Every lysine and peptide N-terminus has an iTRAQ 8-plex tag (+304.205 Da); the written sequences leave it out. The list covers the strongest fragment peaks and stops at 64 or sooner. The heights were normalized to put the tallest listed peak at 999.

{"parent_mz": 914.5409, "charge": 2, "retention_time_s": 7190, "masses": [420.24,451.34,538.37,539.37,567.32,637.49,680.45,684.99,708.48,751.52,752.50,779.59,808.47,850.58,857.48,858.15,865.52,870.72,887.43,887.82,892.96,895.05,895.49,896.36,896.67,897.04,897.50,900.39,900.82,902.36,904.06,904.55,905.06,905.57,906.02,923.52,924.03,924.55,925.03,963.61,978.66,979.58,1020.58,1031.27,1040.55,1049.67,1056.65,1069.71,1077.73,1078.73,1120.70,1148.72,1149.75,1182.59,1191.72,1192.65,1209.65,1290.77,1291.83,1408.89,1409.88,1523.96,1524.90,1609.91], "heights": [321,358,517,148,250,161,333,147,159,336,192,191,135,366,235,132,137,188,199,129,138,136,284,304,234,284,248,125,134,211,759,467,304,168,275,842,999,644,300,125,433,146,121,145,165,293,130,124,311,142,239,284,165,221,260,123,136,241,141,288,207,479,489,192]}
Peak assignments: 538.37 = y2+; 978.66 = b7+; 850.58 = y6+; 451.34 = y1+; 751.52 = b4+; 680.45 = b3+; 420.24 = b1+; 1077.73 = y9+; 1049.67 = b8+; 1408.89 = y12+; 1148.72 = y10+; 1191.72 = b10+; 567.32 = b2+; 1290.77 = b11+; 1120.70 = b9+; 1409.88 = y12+ M+1; 752.50 = b4+ M+1; 779.59 = y5+; 1149.75 = y10+ M+1; 637.49 = y3+; 708.48 = y4+; 979.58 = b7+ M+1; 1078.73 = y9+ M+1; 1291.83 = b11+ M+1; 865.52 = b6+; 808.47 = b5+; 963.61 = y7+; 1192.65 = b10+ M+1; 1020.58 = y8+
Top candidate: DFLAGGIAAAVSK
Certainty: 99%
Precursor error: -2.4 ppm
Explained intensity: 41%
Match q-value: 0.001
Organism: Mus musculus
Residues the ladder does not order: none

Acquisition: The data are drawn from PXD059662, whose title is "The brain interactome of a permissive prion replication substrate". The sample was prepared from Mus musculus. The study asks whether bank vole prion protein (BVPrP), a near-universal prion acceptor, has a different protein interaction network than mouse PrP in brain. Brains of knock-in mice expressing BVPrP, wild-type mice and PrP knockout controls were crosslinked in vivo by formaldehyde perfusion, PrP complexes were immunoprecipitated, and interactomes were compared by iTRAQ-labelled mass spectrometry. Conditions of this sample: material: brain; treatment: in vivo formaldehyde crosslinking (transcardiac perfusion); extract: anti-PrP immunoprecipitation eluate (HuM-D18 Fab), tryptic peptides. Protein digestion was performed with trypsin. Setup: Orbitrap Fusion, CID. Fragments were measured at unit resolution, so match them within 0.5 m/z.